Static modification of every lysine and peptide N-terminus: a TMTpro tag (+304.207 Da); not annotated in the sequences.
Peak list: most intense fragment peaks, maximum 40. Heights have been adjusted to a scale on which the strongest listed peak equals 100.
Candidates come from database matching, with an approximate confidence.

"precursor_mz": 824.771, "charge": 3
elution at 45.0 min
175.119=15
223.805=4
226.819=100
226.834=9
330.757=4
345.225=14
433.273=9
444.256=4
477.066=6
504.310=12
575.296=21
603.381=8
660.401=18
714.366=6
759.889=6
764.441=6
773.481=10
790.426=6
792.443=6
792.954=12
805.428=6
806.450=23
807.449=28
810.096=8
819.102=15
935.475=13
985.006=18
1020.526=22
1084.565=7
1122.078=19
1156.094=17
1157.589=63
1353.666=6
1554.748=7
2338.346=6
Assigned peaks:
mz,ion
175.119,y1
575.296,y5
714.366,y13²⁺
935.475,y18²⁺
985.006,y19²⁺
1020.526,y20²⁺
433.273,b1
504.310,b2
603.381,b3
660.401,b4
773.481,b5
1353.666,y12-NH3
1554.748,y15-NH3
819.102,p-NH3³⁺
Shortlist:
  QAVGIQGSGPVNSQNRPAMTR (0.90)
PTMs: only the fixed ones
Formula: C96[13C]7H175N33[15N]2O33S
Share of listed intensity explained: 33%
Bond coverage: 8 of 20
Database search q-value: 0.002
Neutral mass: 2471.291 Da

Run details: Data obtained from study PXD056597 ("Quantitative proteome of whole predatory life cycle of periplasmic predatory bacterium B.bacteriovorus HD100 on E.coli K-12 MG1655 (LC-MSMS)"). Material from Bdellovibrio bacteriovorus HD100 was analysed. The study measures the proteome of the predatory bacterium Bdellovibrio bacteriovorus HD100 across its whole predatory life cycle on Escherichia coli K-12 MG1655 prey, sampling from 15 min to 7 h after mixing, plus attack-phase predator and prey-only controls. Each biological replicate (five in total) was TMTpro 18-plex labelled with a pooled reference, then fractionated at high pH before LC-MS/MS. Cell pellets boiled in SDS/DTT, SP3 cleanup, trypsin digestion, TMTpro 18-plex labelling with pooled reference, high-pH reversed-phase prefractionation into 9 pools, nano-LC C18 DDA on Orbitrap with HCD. Sample conditions: strain: HD100 and K-12 MG1655; material: cell pellet; genotype: wild type; medium: Ca/HEPES buffer. The digesting enzyme was trypsin. The experiment used Orbitrap Fusion Lumos as its mass spectrometer.